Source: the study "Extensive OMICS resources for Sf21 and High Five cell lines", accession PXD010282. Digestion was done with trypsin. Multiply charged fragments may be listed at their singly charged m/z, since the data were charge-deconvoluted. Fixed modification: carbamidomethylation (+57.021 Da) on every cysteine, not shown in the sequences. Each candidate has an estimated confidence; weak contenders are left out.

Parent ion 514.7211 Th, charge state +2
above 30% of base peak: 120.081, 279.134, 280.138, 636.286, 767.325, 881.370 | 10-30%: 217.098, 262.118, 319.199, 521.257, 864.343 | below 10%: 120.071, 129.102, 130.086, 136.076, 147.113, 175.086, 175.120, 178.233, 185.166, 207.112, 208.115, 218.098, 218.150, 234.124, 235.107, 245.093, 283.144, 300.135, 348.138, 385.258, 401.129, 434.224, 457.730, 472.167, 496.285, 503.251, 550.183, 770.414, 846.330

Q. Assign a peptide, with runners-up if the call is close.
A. {"FNMDSDTAK": "99%"}

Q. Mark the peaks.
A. imm(F) at 120.081, y7+ at 767.325, y8+ at 881.370, y6+ at 636.286, y5+ at 521.257, y8-NH3+ at 864.343, b2+ at 262.118, y3+ at 319.199, b2-NH3+ at 245.093, y1+ at 147.113, y2+ at 218.150, a2+ at 234.124, y1-H2O+ at 129.102, y4+ at 434.224, y1-NH3+ at 130.086, y5-H2O+ at 503.251

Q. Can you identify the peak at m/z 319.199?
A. The peak at m/z 319.199 is the ion y3+, which here means the last 3 residues (TAK), charge 1+.

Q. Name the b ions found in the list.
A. b2.